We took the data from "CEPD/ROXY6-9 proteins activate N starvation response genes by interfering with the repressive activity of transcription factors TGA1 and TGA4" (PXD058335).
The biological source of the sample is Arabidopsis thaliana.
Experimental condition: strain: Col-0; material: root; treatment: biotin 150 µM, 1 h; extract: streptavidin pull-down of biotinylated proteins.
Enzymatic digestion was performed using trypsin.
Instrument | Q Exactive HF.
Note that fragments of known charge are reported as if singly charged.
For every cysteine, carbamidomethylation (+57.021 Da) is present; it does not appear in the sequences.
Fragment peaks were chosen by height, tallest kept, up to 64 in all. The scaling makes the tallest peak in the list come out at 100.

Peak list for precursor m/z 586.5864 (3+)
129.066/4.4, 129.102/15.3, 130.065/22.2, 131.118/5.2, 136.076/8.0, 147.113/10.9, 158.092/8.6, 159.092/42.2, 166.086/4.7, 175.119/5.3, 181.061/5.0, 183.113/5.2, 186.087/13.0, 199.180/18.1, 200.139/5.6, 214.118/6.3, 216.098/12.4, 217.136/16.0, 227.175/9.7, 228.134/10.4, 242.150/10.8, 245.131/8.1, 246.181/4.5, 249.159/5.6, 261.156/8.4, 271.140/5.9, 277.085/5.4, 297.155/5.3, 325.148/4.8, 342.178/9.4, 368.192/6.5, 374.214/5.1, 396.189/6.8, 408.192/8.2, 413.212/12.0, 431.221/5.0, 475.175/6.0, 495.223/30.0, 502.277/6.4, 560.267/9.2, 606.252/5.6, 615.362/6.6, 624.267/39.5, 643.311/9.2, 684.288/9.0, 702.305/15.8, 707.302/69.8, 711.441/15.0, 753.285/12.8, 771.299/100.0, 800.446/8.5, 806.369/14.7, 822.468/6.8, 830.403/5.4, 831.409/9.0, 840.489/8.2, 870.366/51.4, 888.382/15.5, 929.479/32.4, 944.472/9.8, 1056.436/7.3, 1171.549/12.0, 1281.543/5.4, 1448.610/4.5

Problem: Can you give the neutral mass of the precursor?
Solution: Taking the proton mass 1.00728 off the m/z and then multiplying by 3 gives 1756.737 Da.

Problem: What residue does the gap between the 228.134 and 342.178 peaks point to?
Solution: That is a gap of 114.044, so it matches asparagine (N) (residue mass 114.043).

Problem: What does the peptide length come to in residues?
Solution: Length: 16 residues.

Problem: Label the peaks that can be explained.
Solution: 129.066 = b2; 129.102 = y1-H2O; 147.113 = y1; 158.092 = NA-CO internal; 159.092 = Imm-W; 186.087 = NA internal; 200.139 = a3; 214.118 = VN internal; 228.134 = b3; 261.156 = y2; 271.140 = GVN internal; 277.085 = M[+15.9949]E internal; 325.148 = b4-NH3; 342.178 = b4; 396.189 = b5-NH3; 408.192 = y3; 413.212 = b5; 431.221 = y4-CH4SO; 495.223 = y4; 560.267 = y5-CH4SO; 606.252 = y5-H2O; 624.267 = y5; 684.288 = b8-H2O; 702.305 = b8; 707.302 = y6-CH4SO; 753.285 = y6-H2O; 771.299 = y6; 806.369 = y7-CH4SO; 870.366 = y7; 888.382 = b9; 1056.436 = y8; 1281.543 = y11-CH4SO

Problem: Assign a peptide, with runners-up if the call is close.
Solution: AGVNASSDWVM[+15.9949]ESM[+15.9949]NK - very high, 99%

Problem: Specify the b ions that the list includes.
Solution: b2, b3, b4, b5, b8 and b9.